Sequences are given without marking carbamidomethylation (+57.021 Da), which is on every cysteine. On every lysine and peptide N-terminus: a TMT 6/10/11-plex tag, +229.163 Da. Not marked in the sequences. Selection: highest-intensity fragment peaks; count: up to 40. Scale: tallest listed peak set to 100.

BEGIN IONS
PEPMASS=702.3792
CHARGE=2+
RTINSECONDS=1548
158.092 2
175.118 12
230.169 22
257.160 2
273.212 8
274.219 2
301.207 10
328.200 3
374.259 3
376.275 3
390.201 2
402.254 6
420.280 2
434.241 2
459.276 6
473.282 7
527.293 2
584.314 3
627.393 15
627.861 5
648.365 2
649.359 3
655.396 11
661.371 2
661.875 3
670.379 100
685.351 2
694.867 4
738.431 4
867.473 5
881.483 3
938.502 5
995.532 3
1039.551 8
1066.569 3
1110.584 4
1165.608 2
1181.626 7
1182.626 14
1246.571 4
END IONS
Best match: ATGPVM(+15.99)EQAVR
Confidence: 99%
Molecular formula: C56[13C]4H103N16[15N]O19S
Organism: Mus musculus
Observed mass: 1402.744 Da
Fragment matches: y1 (175.118); y4 (473.282); b1 (301.207); b2 (402.254); b3 (459.276); b5 (655.396); y1-NH3 (158.092); y2-NH3 (257.160); y3-NH3 (328.200); y5-H2O (584.314); y8-CH4SO (881.483); y9-CH4SO (938.502); y10-CH4SO (1039.551); b6-CH4SO (738.431); b7-CH4SO (867.473); b8-CH4SO (995.532); b9-CH4SO (1066.569); a1 (273.212); a2 (374.259); prec-CH4SO^2+ (670.379); cleaved tag (230.169)

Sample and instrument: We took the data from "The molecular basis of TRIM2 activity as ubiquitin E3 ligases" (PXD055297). Species in the dataset: Homo sapiens and Mus musculus. Recorded for this sample: method: TMT isobaric labelling, high pH reversed-phase fractionation, nanoLC-MS/MS DDA; fraction: fraction 7. The proteins underwent trypsin digestion. Fragmentation by HCD.